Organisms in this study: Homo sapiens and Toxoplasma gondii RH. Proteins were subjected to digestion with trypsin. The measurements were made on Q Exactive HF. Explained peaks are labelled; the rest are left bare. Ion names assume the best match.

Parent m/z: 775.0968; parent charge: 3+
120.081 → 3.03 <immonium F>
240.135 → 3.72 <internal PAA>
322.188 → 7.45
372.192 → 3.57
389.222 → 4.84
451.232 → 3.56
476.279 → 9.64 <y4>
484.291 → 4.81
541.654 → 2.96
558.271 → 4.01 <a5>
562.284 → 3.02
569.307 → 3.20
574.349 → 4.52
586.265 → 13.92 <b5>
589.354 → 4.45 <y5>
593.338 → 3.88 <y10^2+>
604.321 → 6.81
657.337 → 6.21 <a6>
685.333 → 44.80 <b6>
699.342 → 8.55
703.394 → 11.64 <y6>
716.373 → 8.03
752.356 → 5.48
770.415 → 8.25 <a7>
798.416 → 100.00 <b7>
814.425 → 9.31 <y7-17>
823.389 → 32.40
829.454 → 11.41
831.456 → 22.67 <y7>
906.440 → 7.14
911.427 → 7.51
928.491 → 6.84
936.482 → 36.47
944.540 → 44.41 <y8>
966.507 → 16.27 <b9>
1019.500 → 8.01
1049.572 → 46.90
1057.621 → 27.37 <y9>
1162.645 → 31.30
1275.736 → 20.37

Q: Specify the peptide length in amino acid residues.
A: It contains 21 residues.

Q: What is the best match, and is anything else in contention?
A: HVSDFVLPAATQLLQNLSLEK (0.99)
Likely co-fragmented peptide: QFLLLLASVEDFR [z=2] - 322.188 y2; 752.356 y6; 823.389 y7; 936.482 y8; 1162.645 y10; 1275.736 y11